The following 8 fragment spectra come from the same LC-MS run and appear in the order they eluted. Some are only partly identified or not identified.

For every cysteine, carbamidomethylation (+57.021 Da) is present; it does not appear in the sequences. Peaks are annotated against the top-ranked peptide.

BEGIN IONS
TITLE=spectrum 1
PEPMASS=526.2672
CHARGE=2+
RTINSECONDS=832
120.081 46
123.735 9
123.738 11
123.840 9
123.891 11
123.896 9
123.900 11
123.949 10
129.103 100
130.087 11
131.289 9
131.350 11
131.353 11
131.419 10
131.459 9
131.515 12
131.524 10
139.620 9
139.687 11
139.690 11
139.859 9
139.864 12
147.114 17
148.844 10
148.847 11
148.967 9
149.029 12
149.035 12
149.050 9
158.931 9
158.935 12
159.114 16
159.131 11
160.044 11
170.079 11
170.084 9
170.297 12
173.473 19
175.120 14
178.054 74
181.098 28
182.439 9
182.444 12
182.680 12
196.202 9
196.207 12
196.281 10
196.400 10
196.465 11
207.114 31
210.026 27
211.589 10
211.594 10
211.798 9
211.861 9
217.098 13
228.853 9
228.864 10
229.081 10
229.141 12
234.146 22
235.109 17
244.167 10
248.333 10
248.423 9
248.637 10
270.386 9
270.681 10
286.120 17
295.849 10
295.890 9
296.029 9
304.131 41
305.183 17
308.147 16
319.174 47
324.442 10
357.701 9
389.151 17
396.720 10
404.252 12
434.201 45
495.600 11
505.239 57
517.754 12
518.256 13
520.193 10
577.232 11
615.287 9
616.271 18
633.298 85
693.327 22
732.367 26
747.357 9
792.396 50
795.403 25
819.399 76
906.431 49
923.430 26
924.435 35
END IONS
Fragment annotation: 147.114: y1 +K, 234.146: y2 +S, 305.183: y3 +A, 404.252: y4 +V, 693.327: y6 +CE, 792.396: y7 +V, 923.430: y8 +M, 747.357: b6, 129.103: y1-H2O, 130.087: y1-NH3, 517.754: p-NH3++, 518.256: p-NH3++ 13C
First choice: KMVCEVASK - 90%
Molecular formula: C43H78N12O14S2
Precursor mass error: -0.3 ppm
Share of listed intensity explained: 17%
Observed mass: 1050.520 Da
Termini: one end was not made by the enzyme
Stretches of unproven order: C4-E5

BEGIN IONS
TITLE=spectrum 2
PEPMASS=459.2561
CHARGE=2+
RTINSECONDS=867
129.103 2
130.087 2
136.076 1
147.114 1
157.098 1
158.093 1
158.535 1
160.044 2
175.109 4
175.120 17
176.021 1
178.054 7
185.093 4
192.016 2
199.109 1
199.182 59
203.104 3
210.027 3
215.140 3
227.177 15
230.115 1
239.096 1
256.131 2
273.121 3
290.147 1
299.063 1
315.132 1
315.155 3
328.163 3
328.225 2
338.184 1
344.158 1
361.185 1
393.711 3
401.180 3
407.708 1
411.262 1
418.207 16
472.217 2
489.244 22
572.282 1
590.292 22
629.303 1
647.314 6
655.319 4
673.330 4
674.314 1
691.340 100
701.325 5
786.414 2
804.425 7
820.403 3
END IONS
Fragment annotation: 175.120: y1 +R, 290.147: y2 +D, 361.185: y3 +A, 418.207: y4 +G, 489.244: y5 +A, 590.292: y6 +T, 691.340: y7 +T, 804.425: y8 +I, 227.177: b2 +LI, 328.225: b3 +T, 158.093: y1-NH3, 273.121: y2-NH3, 344.158: y3-NH3, 401.180: y4-NH3, 472.217: y5-NH3, 572.282: y6-H2O, 673.330: y7-H2O, 674.314: y7-NH3, 786.414: y8-H2O, 393.711: y8-H2O++, 411.262: b4-H2O, 199.182: a2, 175.109: int. TT-CO, 185.093: int. TT-H2O, 203.104: int. TT, 215.140: int. IT, 230.115: int. TAG, 315.132: int. AGAD
First choice: LITTAGADR - 99%
Molecular formula: C38H68N12O14
Precursor mass error: -0.2 ppm
Share of listed intensity explained: 84%
Observed mass: 916.498 Da
Termini: one end was not made by the enzyme
Stretches of unproven order: none

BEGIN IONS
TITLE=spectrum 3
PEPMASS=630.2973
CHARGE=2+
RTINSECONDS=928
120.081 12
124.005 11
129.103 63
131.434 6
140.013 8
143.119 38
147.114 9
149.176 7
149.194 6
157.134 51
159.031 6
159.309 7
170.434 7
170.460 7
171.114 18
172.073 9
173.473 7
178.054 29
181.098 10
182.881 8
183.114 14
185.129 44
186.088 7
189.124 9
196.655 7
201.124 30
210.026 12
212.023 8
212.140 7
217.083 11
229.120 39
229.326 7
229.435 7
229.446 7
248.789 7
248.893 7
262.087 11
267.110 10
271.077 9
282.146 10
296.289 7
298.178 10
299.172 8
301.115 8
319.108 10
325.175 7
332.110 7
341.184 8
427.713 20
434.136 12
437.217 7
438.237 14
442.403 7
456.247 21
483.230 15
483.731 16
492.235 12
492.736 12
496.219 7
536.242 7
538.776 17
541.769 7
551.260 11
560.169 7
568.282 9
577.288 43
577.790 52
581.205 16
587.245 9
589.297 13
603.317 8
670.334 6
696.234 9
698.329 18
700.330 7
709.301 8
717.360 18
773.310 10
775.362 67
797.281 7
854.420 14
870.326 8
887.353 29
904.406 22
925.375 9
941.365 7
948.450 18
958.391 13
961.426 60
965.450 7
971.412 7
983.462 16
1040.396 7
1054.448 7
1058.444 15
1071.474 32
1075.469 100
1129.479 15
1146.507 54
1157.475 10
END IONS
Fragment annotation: 189.124: y2 +IG, 589.297: y5 +RED, 775.362: y7 +GE, 904.406: y8 +E, 961.426: y9 +G, 1075.469: y10 +N, 1146.507: y11 +A, 185.129: b2 +IA, 299.172: b3 +N, 1071.474: b10, 536.242: b10++, 171.114: y2-H2O, 700.330: y6-H2O, 1058.444: y10-NH3, 1129.479: y11-NH3, 282.146: b3-NH3, 1054.448: b10-NH3, 157.134: a2, 301.115: int. NGE
First choice: IANGEGEREDIG - 99%
Molecular formula: C50H82N16O22
Precursor mass error: +0.9 ppm
Share of listed intensity explained: 35%
Observed mass: 1258.580 Da
Termini: one end was not made by the enzyme
Stretches of unproven order: G6-E7, R8-D10, I11-G12

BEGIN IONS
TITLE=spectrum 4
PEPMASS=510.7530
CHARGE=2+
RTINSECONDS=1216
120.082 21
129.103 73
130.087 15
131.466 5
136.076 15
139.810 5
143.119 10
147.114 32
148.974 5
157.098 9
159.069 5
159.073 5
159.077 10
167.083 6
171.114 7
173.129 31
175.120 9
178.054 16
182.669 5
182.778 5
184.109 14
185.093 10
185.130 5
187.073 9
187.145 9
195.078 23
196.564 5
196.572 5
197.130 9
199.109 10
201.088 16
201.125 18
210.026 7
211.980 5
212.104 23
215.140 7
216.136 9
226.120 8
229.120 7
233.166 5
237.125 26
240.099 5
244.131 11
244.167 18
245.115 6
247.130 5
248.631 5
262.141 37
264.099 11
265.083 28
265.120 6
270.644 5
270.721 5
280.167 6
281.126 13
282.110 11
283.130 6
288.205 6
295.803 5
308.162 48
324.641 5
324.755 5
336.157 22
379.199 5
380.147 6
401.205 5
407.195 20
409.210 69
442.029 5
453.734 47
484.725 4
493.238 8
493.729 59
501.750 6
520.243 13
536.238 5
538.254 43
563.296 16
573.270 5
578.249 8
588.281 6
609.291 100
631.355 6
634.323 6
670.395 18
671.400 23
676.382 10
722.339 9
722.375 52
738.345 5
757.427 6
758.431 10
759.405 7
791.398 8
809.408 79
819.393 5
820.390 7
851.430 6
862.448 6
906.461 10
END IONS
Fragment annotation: 147.114: y1 +K, 262.141: y2 +D, 409.210: y3 +F, 538.254: y4 +E, 609.291: y5 +A, 722.375: y6 +L, 809.408: y7 +S, 906.461: y8 +P, 453.734: y8++, 212.104: b2 +NP, 129.103: y1-H2O, 130.087: y1-NH3, 244.131: y2-H2O, 245.115: y2-NH3, 520.243: y4-H2O, 791.398: y7-H2O, 195.078: b2-NH3, 281.126: b3-H2O, 282.110: b3-NH3, 184.109: a2, 501.750: p-H2O++, 157.098: int. PS-CO, 167.083: int. PS-H2O, 173.129: int. SL-CO, 185.093: int. PS, 185.130: int. LA, 201.088: int. AE, 201.125: int. SL, 401.205: int. SLAE, 120.082: imm(F)
First choice: NPSLAEFDK - 99%
Molecular formula: C45H69N11O16
Precursor mass error: -0.9 ppm
Share of listed intensity explained: 54%
Observed mass: 1019.491 Da
Termini: one end was not made by the enzyme
Stretches of unproven order: none

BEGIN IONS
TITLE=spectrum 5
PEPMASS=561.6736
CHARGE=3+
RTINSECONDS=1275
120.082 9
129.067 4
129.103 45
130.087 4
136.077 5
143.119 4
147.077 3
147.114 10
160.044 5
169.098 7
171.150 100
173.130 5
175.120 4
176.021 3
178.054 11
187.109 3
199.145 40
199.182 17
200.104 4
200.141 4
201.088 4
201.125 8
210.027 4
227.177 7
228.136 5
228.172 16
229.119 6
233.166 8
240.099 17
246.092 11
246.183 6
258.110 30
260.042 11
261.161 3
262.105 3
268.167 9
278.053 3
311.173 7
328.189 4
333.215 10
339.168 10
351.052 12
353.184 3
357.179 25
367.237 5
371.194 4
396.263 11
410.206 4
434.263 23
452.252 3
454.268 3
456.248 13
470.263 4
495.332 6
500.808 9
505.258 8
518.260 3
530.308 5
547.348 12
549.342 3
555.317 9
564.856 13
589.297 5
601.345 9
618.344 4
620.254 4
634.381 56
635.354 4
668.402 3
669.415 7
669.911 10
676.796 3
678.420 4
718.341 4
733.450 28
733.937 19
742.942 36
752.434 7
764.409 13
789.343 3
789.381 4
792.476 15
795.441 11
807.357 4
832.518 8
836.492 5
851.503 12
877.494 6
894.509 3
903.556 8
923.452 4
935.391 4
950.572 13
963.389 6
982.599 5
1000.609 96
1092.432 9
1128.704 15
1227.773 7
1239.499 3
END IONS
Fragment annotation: 147.114: y1 +K, 246.183: y2 +V, 333.215: y3 +S, 434.263: y4 +T, 547.348: y5 +I, 634.381: y6 +S, 733.450: y7 +V, 832.518: y8 +V, 903.556: y9 +A, 1000.609: y10 +P, 500.808: y10++, 1128.704: y11 +K, 564.856: y11++, 1227.773: y12 +V, 678.420: y13++ +Q, 742.942: y14++ +E, 792.476: y15++ +V, 199.145: b2 +VV, 328.189: b3 +E, 456.248: b4 +Q, 555.317: b5 +V, 851.503: b8 +KPA, 950.572: b9 +V, 129.103: y1-H2O, 130.087: y1-NH3, 228.172: y2-H2O, 982.599: y10-H2O, 669.415: y13-H2O++, 669.911: y13-NH3++, 733.937: y14-H2O++, 171.150: a2, 169.098: int. PA, 173.130: int. SI-CO, 187.109: int. VS, 200.141: int. QV-CO, 201.125: int. SI, 228.136: int. QV, 229.119: int. VE, 240.099: int. EQ-H2O, 258.110: int. EQ, 268.167: int. PAV, 339.168: int. VEQ-H2O, 357.179: int. VEQ, 367.237: int. PAVV, 396.263: int. VKPA, 454.268: int. PAVVS
First choice: VVEQVKPAVVSITSVK - 99%
Molecular formula: C76H135N19O23
Precursor mass error: +0.7 ppm
Share of listed intensity explained: 72%
Observed mass: 1681.999 Da
Termini: one end was not made by the enzyme
Stretches of unproven order: none

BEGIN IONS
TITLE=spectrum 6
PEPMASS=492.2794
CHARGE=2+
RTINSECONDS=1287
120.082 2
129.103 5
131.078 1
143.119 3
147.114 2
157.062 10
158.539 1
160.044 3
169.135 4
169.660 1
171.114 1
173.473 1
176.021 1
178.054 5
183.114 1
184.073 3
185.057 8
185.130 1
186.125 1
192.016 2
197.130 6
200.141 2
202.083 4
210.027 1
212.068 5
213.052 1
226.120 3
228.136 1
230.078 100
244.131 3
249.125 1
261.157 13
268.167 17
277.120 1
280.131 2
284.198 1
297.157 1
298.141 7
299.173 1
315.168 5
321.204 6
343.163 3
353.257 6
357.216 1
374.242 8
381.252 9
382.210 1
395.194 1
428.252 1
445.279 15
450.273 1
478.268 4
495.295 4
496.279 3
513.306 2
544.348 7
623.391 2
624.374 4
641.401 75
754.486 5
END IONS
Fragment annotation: 147.114: y1 +K, 261.157: y2 +N, 374.242: y3 +L, 445.279: y4 +A, 544.348: y5 +V, 641.401: y6 +P, 321.204: y6++, 754.486: y7 +I, 230.078: b2 +N[Deamidated]N, 343.163: b3 +I, 129.103: y1-H2O, 244.131: y2-NH3, 357.216: y3-NH3, 428.252: y4-NH3, 624.374: y6-NH3, 212.068: b2-H2O, 213.052: b2-NH3, 202.083: a2, 315.168: a3, 143.119: int. VA-CO, 169.135: int. PV-CO, 171.114: int. VA, 185.130: int. AL, 197.130: int. PV, 200.141: int. NI-CO, 228.136: int. NI, 268.167: int. PVA, 284.198: int. VAL, 299.173: int. ALN, 381.252: int. IPVA, 495.295: int. PVALN
First choice: N[Deamidated]NIPVALNK - 65%; else NN[Deamidated]IPVALNK - 30%
These differ only in where the modification sits.
Observed mass: 982.544 Da

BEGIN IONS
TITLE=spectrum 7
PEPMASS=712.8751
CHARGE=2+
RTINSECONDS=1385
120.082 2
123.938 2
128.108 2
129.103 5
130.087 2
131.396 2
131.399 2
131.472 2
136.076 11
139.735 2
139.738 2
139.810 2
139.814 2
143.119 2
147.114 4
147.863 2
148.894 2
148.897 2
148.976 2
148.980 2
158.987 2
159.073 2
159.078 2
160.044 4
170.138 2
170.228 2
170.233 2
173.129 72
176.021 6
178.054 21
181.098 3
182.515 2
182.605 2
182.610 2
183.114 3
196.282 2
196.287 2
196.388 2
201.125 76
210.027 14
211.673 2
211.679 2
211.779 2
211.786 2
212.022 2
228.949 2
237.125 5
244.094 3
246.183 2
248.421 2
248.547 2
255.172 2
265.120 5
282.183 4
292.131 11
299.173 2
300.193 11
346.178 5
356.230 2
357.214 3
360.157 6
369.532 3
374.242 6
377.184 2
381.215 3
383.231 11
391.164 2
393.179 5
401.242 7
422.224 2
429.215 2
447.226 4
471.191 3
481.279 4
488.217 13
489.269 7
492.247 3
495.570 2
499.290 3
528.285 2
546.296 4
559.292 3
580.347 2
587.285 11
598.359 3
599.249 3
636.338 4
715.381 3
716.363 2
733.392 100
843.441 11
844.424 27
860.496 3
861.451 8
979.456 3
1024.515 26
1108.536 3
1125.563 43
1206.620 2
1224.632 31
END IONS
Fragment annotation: 147.114: y1 +K, 246.183: y2 +V, 374.242: y3 +Q, 489.269: y4 +D, 636.338: y5 +F, 733.392: y6 +P, 861.451: y7 +Q, 1024.515: y8 +Y, 1125.563: y9 +T, 1224.632: y10 +V, 201.125: b2 +TV, 300.193: b3 +V, 401.242: b4 +T, 129.103: y1-H2O, 130.087: y1-NH3, 356.230: y3-H2O, 357.214: y3-NH3, 715.381: y6-H2O, 716.363: y6-NH3, 843.441: y7-H2O, 844.424: y7-NH3, 422.224: y7-H2O++, 1108.536: y9-NH3, 1206.620: y10-H2O, 183.114: b2-H2O, 282.183: b3-H2O, 383.231: b4-H2O, 546.296: b5-H2O, 173.129: a2, 237.125: int. TY-CO, 244.094: int. DQ, 265.120: int. TY, 292.131: int. YQ, 360.157: int. PFD, 391.164: int. FDQ, 393.179: int. TYQ, 488.217: int. QPFD, 492.247: int. VTYQ, 587.285: int. PFDQV, 120.082: imm(F), 136.076: imm(Y)
First choice: TVVTYQPFDQVK - 99%
Molecular formula: C66H101N15O20
Precursor mass error: +0.6 ppm
Share of listed intensity explained: 77%
Observed mass: 1423.736 Da
Termini: one end was not made by the enzyme
Stretches of unproven order: T1-V2

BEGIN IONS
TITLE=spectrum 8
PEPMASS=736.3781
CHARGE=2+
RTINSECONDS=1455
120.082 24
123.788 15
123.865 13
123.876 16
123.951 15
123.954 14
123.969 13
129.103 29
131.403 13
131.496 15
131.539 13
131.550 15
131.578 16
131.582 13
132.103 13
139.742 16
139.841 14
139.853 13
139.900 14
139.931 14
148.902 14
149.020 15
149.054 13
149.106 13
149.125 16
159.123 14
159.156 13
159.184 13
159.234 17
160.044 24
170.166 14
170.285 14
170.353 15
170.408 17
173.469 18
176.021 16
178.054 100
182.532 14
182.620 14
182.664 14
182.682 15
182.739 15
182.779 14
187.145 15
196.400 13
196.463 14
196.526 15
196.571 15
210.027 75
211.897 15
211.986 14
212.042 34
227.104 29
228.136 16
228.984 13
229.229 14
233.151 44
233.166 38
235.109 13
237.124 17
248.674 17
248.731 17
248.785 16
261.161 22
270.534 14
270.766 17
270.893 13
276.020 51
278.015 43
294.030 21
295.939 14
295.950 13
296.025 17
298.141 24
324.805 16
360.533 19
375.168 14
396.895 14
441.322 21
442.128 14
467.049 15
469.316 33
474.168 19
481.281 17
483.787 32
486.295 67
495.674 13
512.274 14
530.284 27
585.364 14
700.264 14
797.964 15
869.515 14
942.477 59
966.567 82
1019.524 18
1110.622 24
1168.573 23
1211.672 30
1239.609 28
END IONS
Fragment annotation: 132.103: y1 +I, 233.151: y2 +T, 530.284: y5 +PEA, 469.316: b4, 942.477: b8, 1168.573: b10 +PE, 1239.609: b11 +A, 512.274: y5-H2O, 441.322: a4
First choice: KINLPDCTPEATI - 60%
Observed mass: 1470.742 Da

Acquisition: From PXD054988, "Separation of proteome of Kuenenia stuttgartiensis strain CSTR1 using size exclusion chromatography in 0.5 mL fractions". Species: Candidatus Kuenenia stuttgartensis. Enzyme used for proteolysis: trypsin. Setup: Orbitrap Fusion, HCD.